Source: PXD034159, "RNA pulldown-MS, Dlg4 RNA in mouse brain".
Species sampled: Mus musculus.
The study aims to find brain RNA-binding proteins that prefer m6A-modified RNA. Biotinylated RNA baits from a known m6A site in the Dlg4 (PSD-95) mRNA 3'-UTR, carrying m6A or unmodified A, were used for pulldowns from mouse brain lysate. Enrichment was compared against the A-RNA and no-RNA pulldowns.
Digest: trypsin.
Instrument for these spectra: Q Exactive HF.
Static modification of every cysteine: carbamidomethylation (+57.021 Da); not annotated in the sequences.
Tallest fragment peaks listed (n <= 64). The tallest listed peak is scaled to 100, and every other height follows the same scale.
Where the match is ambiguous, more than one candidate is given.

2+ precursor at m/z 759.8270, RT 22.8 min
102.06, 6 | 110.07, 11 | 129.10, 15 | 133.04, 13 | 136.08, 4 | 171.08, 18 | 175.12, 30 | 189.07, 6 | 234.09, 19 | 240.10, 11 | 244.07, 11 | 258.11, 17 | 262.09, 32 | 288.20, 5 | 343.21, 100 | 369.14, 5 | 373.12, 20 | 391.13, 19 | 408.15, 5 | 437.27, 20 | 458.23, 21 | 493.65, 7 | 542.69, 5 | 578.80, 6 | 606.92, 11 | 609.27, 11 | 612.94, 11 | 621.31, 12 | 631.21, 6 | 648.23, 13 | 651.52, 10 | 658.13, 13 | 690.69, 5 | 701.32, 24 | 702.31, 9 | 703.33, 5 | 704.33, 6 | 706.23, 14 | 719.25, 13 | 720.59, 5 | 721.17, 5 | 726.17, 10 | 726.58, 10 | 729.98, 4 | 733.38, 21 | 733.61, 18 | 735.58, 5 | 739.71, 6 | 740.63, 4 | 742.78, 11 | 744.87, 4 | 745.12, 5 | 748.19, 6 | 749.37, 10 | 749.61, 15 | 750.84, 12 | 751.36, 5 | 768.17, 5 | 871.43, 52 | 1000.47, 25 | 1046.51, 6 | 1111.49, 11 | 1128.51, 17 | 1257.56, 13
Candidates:
- CTEQELGGADDPAR (confidence 0.99)
Modifications: only the fixed ones
Formula: C59H95N19O26S
Calculated monoisotopic mass: 1517.6416 Da
Taxon: Mus musculus
Observed mass: 1517.639 Da
Annotation:
  175.12 y1
  343.21 y3
  458.23 y4
  701.32 y7
  871.43 y9
  1000.47 y10
  1128.51 y11
  1257.56 y12
  262.09 b2
  391.13 b3
  648.23 b5
  1111.49 y11-17
  244.07 b2-18
  373.12 b3-18
  631.21 b5-17
  133.04 a1
  234.09 a2
  240.10 int(EQ-18)
  258.11 int(EQ)
  102.06 imm(E)